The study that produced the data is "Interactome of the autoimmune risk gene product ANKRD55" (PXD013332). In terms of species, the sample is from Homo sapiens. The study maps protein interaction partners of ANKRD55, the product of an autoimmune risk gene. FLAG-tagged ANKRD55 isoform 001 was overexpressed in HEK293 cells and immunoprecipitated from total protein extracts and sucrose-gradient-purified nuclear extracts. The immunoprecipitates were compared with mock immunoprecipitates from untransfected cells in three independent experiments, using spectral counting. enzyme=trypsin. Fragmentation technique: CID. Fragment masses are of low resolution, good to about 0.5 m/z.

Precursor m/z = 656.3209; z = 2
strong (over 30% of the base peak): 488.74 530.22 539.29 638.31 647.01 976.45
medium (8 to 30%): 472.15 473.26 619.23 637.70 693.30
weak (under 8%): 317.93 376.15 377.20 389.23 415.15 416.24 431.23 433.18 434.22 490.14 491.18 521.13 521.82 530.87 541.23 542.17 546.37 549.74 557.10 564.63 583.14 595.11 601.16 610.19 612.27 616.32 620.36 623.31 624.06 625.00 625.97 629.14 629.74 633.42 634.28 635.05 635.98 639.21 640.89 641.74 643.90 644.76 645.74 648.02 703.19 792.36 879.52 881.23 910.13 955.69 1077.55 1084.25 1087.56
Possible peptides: {"FSTPSVFDQQR": "almost certain"}
PTMs: none
Calculated monoisotopic mass: 1310.6255 Da
Precursor mass error: +1.3 ppm
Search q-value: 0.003
Protein: Ankyrin repeat domain-containing protein 55 (ANKRD55, Q3KP44)
Measured neutral mass: 1310.627 Da
Peak assignments: 530.22 -> y9-H2O++, 488.74 -> y8++, 647.01 -> precursor-H2O++, 976.45 -> y8, 539.29 -> y9++, 693.30 -> y5, 619.23 -> b6, 431.23 -> y3, 546.37 -> y4, 415.15 -> b4-H2O, 792.36 -> y6, 1077.55 -> y9, 433.18 -> b4